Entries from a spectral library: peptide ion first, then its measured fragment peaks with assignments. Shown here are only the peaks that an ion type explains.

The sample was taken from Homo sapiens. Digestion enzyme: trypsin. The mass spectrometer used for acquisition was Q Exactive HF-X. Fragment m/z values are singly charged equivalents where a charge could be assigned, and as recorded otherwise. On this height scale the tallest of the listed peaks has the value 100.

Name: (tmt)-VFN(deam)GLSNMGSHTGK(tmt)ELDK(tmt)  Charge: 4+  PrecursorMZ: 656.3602
102.055 10 imm E
104.053 20 imm M
110.071 68 imm H
120.081 27 imm F
202.082 9 internal-SN
230.170 100 whole tag
301.243 11 a1+
329.238 23 b1+
376.275 63 y1+
476.307 12 b2+
491.304 9 y2+
591.335 47 b3+
604.386 13 y3+
648.357 71 b4+
733.441 17 a5+
761.440 28 b5+
830.462 18 b6-H2O+
848.472 22 b6+
962.515 39 b7+
1147.710 64 y6+
1248.761 73 y7+
1367.804 18 y8-H2O+
1385.819 63 y8+
1454.840 13 y9-H2O+
1472.852 23 y9+
1511.860 11 y10-H2O+
1529.872 69 y10+
1660.912 33 y11+
1861.982 14 y13+
Assignment confidence: 99%

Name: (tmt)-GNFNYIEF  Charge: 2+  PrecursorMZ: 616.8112
102.055 5 imm E
120.081 32 imm F
136.076 48 imm Y
166.086 24 y1+
215.139 4 internal-IE-CO
230.170 17 whole tag
243.134 4 internal-IE
262.119 3 internal-NF
277.118 27 y2-H2O+
287.192 3 b1+
373.240 2 a2+
401.235 22 b2+
520.308 9 a3+
531.276 3 b3-NH3+
548.303 25 b3+
634.350 14 a4+
645.319 2 b4-NH3+
662.347 100 b4+
797.415 37 a5+
825.410 36 b5+
910.499 3 a6+
938.496 2 b6+
Assignment confidence: 99%

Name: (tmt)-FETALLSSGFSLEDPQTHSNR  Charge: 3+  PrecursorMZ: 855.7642
110.071 6 imm H
120.080 24 imm F
173.128 8 internal-LS-CO
175.119 5 y1+
183.113 2 internal-LS-H2O
198.123 2 internal-PQ-CO
201.123 5 internal-LS
213.087 2 internal-DP
226.119 5 internal-PQ
230.170 15 whole tag
235.107 2 internal-FS
239.114 2 internal-TH
274.119 2 internal-SGF-H2O
289.162 3 y2+
292.129 3 internal-SGF
327.166 4 internal-PQT
358.160 2 internal-LED
376.194 9 y3+
377.238 3 b1+
477.724 2 y8++
496.225 2 y4-NH3+
506.281 6 b2+
513.252 10 y4+
589.317 2 b3-H2O+
597.273 2 y5-NH3+
607.328 10 b3+
614.300 13 y5+
650.371 3 a4+
660.354 5 b4-H2O+
678.366 45 b4+
725.332 3 y6-NH3+
742.359 4 y6+
763.455 5 a5+
791.450 72 b5+
821.401 5 y7-H2O+
822.385 7 y7-NH3+
839.412 100 y7+
904.534 33 b6+
954.439 8 y8+
973.555 6 b7-H2O+
991.566 13 b7+
1060.588 4 b8-H2O+
1078.600 2 b8+
1083.481 12 y9+
1117.610 10 b9-H2O+
1135.619 9 b9+
1196.567 5 y10+
1282.689 2 b10+
1283.597 9 y11+
1351.709 2 b11-H2O+
1369.720 2 b11+
1487.692 2 y13+
1661.748 2 y15+
Assignment confidence: 99%

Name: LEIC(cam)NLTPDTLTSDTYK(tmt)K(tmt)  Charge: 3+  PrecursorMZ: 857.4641
133.043 9 imm C(cam)
136.076 3 imm Y
200.139 3 internal-NL-CO
213.087 7 internal-PD
215.139 21 a2+
228.134 5 internal-NL
230.170 21 whole tag
243.134 38 b2+
274.122 9 internal-IC(cam)
275.081 21 internal-C(cam)N
296.125 5 internal-TPD-H2O
314.135 12 internal-TPD
356.217 5 b3+
376.276 13 y1+
385.154 3 internal-EIC(cam)-H2O
388.165 20 internal-IC(cam)N
403.165 3 internal-EIC(cam)
415.182 3 internal-TPDT
489.212 3 internal-C(cam)NLT
501.249 3 internal-IC(cam)NL
528.267 2 internal-PDTLT
613.265 3 b5-NH3+
630.291 3 b5+
733.534 5 y2+
896.597 6 y3+
997.645 36 y4+
1112.672 6 y5+
1199.704 16 y6+
1300.751 26 y7+
1413.836 12 y8+
1496.875 2 y9-H2O+
1514.884 30 y9+
1612.889 3 y10-NH3+
1629.910 9 y10+
1708.954 10 y11-H2O+
1726.963 100 y11+
1810.001 4 y12-H2O+
1828.011 26 y12+
1941.094 5 y13+
Assignment confidence: 99%